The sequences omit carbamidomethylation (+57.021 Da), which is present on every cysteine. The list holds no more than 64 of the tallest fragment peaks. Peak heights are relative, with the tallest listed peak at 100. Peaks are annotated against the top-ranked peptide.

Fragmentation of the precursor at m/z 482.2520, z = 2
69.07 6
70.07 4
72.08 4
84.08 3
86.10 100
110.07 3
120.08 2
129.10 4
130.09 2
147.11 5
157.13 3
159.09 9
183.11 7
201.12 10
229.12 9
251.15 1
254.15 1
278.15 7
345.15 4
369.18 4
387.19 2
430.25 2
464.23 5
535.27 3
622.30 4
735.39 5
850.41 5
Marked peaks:
- 147.11: y1
- 278.15: y2
- 464.23: y3
- 535.27: y4
- 622.30: y5
- 735.39: y6
- 850.41: y7
- 229.12: b2
- 129.10: y1-H2O
- 130.09: y1-NH3
- 201.12: a2
- 345.15: internal-SAW
- 387.19: internal-DLSA
- 84.08: K-NH3 immonium
- 86.10: L/I immonium
- 159.09: W immonium
Sequence: IDLSAWMK
Certainty: 0.65
Other contenders: LDLSAWMK, probability 0.30
Measured neutral mass: 962.489 Da

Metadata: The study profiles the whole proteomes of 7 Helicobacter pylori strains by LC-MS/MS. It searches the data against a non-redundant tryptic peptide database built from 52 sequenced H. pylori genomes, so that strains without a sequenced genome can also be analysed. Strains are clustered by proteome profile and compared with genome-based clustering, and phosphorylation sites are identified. Sample details: organism: Helicobacter pylori. The digestion used trypsin.